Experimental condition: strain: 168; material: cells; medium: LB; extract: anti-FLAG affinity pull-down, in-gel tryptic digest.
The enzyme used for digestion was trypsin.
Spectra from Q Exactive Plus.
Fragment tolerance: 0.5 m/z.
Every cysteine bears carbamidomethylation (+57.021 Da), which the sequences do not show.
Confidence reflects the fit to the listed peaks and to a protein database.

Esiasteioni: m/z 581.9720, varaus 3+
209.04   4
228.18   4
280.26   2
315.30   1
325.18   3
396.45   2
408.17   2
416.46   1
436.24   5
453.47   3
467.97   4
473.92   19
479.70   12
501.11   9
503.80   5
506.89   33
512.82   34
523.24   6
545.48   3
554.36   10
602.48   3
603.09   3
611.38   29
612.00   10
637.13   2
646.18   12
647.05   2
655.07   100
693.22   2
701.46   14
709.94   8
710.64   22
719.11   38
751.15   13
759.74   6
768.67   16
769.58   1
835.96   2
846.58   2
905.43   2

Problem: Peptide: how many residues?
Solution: 15 residues long.

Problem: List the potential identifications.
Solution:
1) (pyro)-QPVQSNTTNFDILKR (near certain, 99%)

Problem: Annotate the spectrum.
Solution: y11++ (655.07); y12++ (719.11); y13+++ (512.82); y10++ (611.38); y12-H2O+++ or y12-NH3+++ (473.92); y13++ (768.67); y12+++ (479.70); y11-H2O++ or y11-NH3++ (646.18); y9++ (554.36); y12-H2O++ (709.94); b5 (523.24); b4 (436.24); y8++ (503.80); b2 (209.04); y7++ (453.47); y10-H2O++ (602.48); y6++ (396.45); y7 (905.43)

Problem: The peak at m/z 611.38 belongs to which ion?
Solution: The peak at m/z 611.38 is y10++: the last 10 residues (NTTNFDILKR), charge 2+.

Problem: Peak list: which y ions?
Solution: y6, y7, y8, y9, y10, y11, y12 and y13.

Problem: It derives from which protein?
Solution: Cell cycle protein GpsB (gpsB, P0CI74), residues 69 to 83.